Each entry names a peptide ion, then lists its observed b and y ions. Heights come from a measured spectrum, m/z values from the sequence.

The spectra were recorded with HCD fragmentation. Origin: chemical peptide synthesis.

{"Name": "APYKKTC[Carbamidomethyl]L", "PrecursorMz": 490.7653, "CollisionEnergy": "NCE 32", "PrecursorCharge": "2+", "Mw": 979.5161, "msms": [[132.102, 20, "y1+"], [169.097, 140, "b2+"], [292.133, 60, "y2+"], [332.160, 20, "b3+"], [393.180, 40, "y3+"], [406.720, 70, "y6++"], [425.218, 40, "b7++"], [455.247, 999, "y7++"], [460.255, 20, "b4+"], [521.275, 170, "y4+"], [588.350, 20, "b5+"], [649.370, 300, "y5+"], [689.398, 20, "b6+"], [812.433, 420, "y6+"], [909.486, 80, "y7+"]]}

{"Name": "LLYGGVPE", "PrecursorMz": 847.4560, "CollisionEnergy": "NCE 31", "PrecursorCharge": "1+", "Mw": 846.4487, "msms": [[227.175, 190, "b2+"], [344.182, 999, "y3+"], [390.239, 30, "b3+"], [401.203, 320, "y4+"], [458.225, 170, "y5+"], [504.282, 40, "b5+"], [621.288, 250, "y6+"]]}

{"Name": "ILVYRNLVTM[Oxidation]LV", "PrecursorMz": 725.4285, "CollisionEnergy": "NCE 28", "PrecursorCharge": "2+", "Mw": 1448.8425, "msms": [[118.086, 20, "y1+"], [227.175, 500, "b2+"], [231.170, 380, "y2+"], [326.244, 120, "b3+"], [378.206, 260, "y3+"], [436.771, 70, "b7++"], [479.253, 420, "y4+"], [486.305, 80, "b8++"], [536.829, 200, "b9++"], [578.322, 70, "y5+"], [610.347, 420, "b10++"], [612.344, 20, "y10++"], [645.408, 80, "b5+"], [666.889, 90, "b11++"], [759.451, 50, "b6+"], [805.449, 10, "y7+"], [872.535, 260, "b7+"], [961.550, 40, "y8+"], [971.604, 999, "b8+"], [1072.651, 260, "b9+"], [1124.613, 150, "y9+"], [1219.687, 390, "b10+"], [1223.682, 200, "y10+"], [1332.771, 20, "b11+"], [1336.766, 20, "y11+"]]}

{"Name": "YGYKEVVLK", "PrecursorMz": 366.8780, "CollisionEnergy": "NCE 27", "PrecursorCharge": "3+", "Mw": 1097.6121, "msms": [[147.113, 589, "y1+"], [180.136, 20, "y3++"], [221.092, 140, "b2+"], [260.197, 529, "y2+"], [321.150, 20, "b5++"], [358.239, 270, "y6++"], [359.265, 310, "y3+"], [384.155, 30, "b3+"], [439.771, 200, "y7++"], [458.334, 200, "y4+"], [468.282, 999, "y8++"], [512.250, 20, "b4+"], [587.376, 410, "y5+"], [641.293, 90, "b5+"], [715.471, 420, "y6+"], [740.361, 100, "b6+"], [839.430, 30, "b7+"]]}

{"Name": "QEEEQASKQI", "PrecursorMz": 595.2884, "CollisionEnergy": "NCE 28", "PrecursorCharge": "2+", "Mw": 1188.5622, "msms": [[132.102, 350, "y1+"], [258.108, 749, "b2+"], [260.160, 799, "y2+"], [387.151, 400, "b3+"], [388.255, 500, "y3+"], [465.712, 200, "b8++"], [475.287, 799, "y4+"], [516.194, 300, "b4+"], [529.741, 500, "b9++"], [546.325, 999, "y5+"], [644.252, 100, "b5+"], [674.383, 400, "y6+"], [715.289, 250, "b6+"], [802.321, 200, "b7+"], [803.426, 400, "y7+"], [930.416, 500, "b8+"], [932.468, 799, "y8+"], [1058.475, 150, "b9+"], [1061.511, 200, "y9+"]]}

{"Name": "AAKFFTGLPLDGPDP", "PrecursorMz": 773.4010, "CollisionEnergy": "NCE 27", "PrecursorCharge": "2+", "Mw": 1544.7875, "msms": [[116.071, 280, "y1+"], [143.081, 10, "b2+"], [231.098, 20, "y2+"], [271.176, 40, "b3+"], [328.150, 160, "y3+"], [385.172, 150, "y4+"], [418.245, 80, "b4+"], [500.199, 120, "y5+"], [565.313, 120, "b5+"], [581.319, 30, "b11++"], [609.830, 20, "b12++"], [613.283, 40, "y6+"], [658.356, 10, "b13++"], [666.361, 150, "b6+"], [702.364, 10, "y13++"], [710.336, 999, "y7+"], [715.869, 50, "b14++"], [723.382, 60, "b7+"], [823.420, 40, "y8+"], [836.466, 749, "b8+"], [880.441, 50, "y9+"], [933.519, 30, "b9+"], [981.489, 60, "y10+"], [1046.603, 160, "b10+"], [1128.557, 20, "y11+"], [1161.630, 200, "b11+"], [1218.652, 110, "b12+"], [1275.626, 10, "y12+"], [1430.731, 130, "b14+"]]}

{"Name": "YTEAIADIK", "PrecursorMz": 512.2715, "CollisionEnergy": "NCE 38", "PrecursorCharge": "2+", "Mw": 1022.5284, "msms": [[147.113, 509, "y1+"], [260.197, 999, "y2+"], [265.118, 200, "b2+"], [375.224, 300, "y3+"], [394.161, 50, "b3+"], [446.261, 440, "y4+"], [465.198, 40, "b4+"], [559.345, 180, "y5+"], [630.382, 240, "y6+"], [759.425, 200, "y7+"], [860.472, 130, "y8+"]]}

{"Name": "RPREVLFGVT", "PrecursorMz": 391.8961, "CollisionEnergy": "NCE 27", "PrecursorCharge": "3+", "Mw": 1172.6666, "msms": [[120.066, 450, "y1+"], [270.156, 20, "b4++"], [319.690, 10, "b5++"], [376.232, 50, "b6++"], [449.767, 70, "b7++"], [478.277, 999, "b8++"], [527.811, 320, "b9++"], [635.376, 30, "y6+"], [955.547, 100, "b8+"]]}

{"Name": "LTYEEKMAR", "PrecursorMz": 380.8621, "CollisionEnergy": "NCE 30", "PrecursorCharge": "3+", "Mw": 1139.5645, "msms": [[175.119, 206, "y1+"], [215.139, 82, "b2+"], [246.156, 155, "y2+"], [317.671, 41, "y5++"], [377.197, 371, "y3+"], [378.202, 41, "b3+"], [382.192, 103, "y6++"], [382.695, 41, "b6++"], [463.724, 453, "y7++"], [505.292, 350, "y4+"], [514.247, 371, "y8++"], [634.334, 711, "y5+"], [763.377, 999, "y6+"], [764.383, 319, "b6+"], [926.440, 72, "y7+"]]}

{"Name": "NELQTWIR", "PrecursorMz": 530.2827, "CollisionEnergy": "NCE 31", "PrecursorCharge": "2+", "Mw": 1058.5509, "msms": [[175.119, 170, "y1+"], [244.093, 589, "b2+"], [288.203, 120, "y2+"], [352.198, 10, "y5++"], [357.177, 240, "b3+"], [408.740, 10, "y6++"], [474.282, 170, "y3+"], [485.235, 10, "b4+"], [575.330, 549, "y4+"], [703.389, 899, "y5+"], [816.473, 999, "y6+"], [945.515, 50, "y7+"]]}

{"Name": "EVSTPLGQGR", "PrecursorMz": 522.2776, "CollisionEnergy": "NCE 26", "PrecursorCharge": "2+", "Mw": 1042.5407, "msms": [[229.118, 180, "b2+"], [232.140, 50, "y2+"], [314.182, 330, "y6++"], [316.150, 30, "b3+"], [360.199, 20, "y3+"], [364.706, 60, "y7++"], [408.222, 20, "y8++"], [417.220, 180, "y4+"], [530.305, 50, "y5+"], [627.357, 999, "y6+"], [728.405, 100, "y7+"], [815.437, 529, "y8+"]]}